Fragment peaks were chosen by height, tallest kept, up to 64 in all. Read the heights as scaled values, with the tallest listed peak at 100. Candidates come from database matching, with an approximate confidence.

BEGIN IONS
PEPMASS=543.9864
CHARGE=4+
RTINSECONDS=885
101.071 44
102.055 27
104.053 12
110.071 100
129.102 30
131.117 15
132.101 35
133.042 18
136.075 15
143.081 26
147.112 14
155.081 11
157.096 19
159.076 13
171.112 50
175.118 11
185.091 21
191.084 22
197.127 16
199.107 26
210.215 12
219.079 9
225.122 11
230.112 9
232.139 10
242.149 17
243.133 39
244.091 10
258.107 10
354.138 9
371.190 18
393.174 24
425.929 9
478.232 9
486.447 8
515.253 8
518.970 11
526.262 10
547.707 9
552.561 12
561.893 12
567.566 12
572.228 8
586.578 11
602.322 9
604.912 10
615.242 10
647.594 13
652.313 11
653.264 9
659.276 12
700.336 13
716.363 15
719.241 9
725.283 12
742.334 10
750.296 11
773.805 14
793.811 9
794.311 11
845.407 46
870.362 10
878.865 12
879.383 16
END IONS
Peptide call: TPSMC[+57.0215]QDHHTVHTDHQEL
Est. probability: 0.90
Alternatives: none found
Modifications: carbamidomethylation on C5 | Molecular formula: C88H133N29O32S2 | Monoisotopic mass: 2171.9113 Da | Precursor mass error: +2.4 ppm | Backbone bonds with an ion: 7 of 17 | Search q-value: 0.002 | Order taken from the database: T1-P2, S3-M4, C5-H9, T10-V11, T13-D14, H15-E17
Annotation:
101.071 immonium Q
102.055 immonium E
104.053 immonium M
110.071 immonium H
132.101 y(1)
133.042 immonium C(cam)
171.112 a(2)
199.107 b(2)
243.133 y(2)-H2O
354.138 internal HTD
371.190 y(3)-H2O
526.262 y(4)
547.707 b(9)++
719.241 internal PSMC[+57.0215]QD
742.334 y(6)
870.362 y(14)-NH3++
878.865 y(14)++
879.383 y(7)

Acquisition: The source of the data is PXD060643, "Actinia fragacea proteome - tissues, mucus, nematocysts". The sample was taken from Actinia fragacea. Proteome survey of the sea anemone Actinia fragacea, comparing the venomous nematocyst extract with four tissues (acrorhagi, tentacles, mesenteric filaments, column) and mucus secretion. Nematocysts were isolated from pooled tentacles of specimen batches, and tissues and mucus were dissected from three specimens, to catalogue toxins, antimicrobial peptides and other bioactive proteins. Conditions of this sample: extract: SDT buffer protein extract, trypsin digest. Digest: trypsin. Spectra from Q Exactive HF.